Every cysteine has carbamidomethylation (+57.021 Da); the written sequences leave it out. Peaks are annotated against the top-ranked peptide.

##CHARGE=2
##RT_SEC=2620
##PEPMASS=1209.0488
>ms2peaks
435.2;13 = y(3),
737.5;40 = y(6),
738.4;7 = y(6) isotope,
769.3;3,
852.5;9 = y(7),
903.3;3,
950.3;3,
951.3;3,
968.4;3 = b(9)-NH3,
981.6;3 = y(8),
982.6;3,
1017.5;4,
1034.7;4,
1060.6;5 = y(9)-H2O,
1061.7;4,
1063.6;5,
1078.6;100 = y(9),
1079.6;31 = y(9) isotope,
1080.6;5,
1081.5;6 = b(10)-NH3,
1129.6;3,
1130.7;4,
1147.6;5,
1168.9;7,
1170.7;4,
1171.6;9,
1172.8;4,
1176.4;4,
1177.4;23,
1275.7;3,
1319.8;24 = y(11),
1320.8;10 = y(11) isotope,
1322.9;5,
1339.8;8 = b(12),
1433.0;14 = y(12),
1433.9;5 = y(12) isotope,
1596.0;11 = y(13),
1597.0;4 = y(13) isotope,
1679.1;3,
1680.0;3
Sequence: NGGETSEM[+15.9949]YLIQPEDSSKPYR (0.90)
Molecular formula: C102H157N27O39S | Matched intensity: 73% | Stretches of unproven order: N1-M8, I11-Q12, S16-K18, P19-R21

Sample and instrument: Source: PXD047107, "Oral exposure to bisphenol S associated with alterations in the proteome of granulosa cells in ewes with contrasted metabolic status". Source species: Ovis aries. Sample details: strain: Ile-de-France; material: granulosa cells from preovulatory follicles; fraction: gel band 2. Cleavage enzyme: trypsin. Mass spectrometer: LTQ Orbitrap Velos. The fragment scans are low resolution (about ±0.5 m/z).